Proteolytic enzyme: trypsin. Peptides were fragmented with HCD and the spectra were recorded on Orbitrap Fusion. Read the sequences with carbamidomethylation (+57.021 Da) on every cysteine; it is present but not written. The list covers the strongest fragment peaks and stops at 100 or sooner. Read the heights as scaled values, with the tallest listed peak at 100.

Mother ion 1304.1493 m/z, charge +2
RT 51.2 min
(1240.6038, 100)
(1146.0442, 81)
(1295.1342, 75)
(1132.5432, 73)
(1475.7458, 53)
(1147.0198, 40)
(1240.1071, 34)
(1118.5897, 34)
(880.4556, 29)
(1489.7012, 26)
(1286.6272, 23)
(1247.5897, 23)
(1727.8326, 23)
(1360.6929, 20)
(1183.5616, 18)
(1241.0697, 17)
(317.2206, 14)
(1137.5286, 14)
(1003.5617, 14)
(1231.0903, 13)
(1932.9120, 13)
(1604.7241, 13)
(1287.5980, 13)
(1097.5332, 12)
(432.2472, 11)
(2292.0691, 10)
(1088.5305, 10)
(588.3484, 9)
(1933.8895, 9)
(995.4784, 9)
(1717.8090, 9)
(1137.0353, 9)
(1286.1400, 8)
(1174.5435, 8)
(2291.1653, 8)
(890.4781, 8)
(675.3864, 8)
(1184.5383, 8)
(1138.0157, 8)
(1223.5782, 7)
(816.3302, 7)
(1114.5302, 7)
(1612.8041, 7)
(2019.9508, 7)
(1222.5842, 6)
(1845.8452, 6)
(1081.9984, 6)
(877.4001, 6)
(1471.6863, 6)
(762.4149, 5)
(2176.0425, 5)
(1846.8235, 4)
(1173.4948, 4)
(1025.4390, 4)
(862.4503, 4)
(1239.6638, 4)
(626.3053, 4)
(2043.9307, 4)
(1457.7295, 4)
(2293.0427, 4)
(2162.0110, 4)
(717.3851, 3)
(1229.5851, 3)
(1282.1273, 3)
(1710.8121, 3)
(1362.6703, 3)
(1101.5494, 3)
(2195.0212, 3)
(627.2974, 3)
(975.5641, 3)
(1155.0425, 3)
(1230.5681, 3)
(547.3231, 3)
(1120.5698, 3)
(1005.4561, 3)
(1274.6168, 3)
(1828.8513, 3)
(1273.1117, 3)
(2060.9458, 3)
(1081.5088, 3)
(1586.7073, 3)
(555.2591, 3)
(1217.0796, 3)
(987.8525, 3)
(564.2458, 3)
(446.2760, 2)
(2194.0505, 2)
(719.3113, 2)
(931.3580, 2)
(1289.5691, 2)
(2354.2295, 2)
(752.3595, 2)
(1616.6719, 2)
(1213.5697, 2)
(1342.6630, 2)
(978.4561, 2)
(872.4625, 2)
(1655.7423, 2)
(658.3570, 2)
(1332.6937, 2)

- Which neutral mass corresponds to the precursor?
  Take the m/z, subtract 1.00728, multiply what remains by 2, and you get 2606.284 Da.

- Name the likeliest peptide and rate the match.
  KLGFTQSQIDEIDHDYERDGLK
Confidence in the match: 0.99

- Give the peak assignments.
  * 317.2206 = y3
* 432.2472 = y4
* 446.2760 = b4
* 547.3231 = b5
* 564.2458 = int(DYER)
* 588.3484 = y5
* 658.3570 = b6-NH3
* 675.3864 = b6
* 717.3851 = y6
* 762.4149 = b7
* 862.4503 = y7-H2O
* 872.4625 = b8-H2O
* 880.4556 = y7
* 890.4781 = b8
* 975.5641 = a9
* 978.4561 = y8-NH3
* 995.4784 = y8
* 1003.5617 = b9
* 1081.5088 = y18++
* 1088.5305 = b18++
* 1114.5302 = y9-H2O
* 1118.5897 = b10
* 1132.5432 = y9
* 1137.0353 = b19-H2O++
* 1137.5286 = b19-NH3++
* 1146.0442 = b19++
* 1155.0425 = y19++
* 1174.5435 = b20++
* 1183.5616 = y20++
* 1222.5842 = b21-NH3++
* 1231.0903 = b21++
* 1240.1071 = y21++
* 1295.1342 = precursor-H2O++
* 1457.7295 = b13-H2O
* 1471.6863 = y12-H2O
* 1475.7458 = b13
* 1489.7012 = y12
* 1586.7073 = y13-H2O
* 1604.7241 = y13
* 1612.8041 = b14
* 1710.8121 = b15-NH3
* 1717.8090 = y14
* 1727.8326 = b15
* 1828.8513 = y15-NH3
* 1932.9120 = y16
* 2019.9508 = b17
* 2043.9307 = y17-NH3
* 2060.9458 = y17
* 2162.0110 = y18
* 2176.0425 = b18
* 2292.0691 = y19-NH3

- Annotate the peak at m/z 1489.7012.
  The peak at m/z 1489.7012 comes from y12, that is, the last 12 residues (EIDHDYERDGLK), charge 1+.

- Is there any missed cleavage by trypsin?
  Number missed: 2, directly after K1 and R18.

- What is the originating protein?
  Receptor-interacting serine/threonine-protein kinase 1 (RIPK1, Q13546), residues 604 to 625.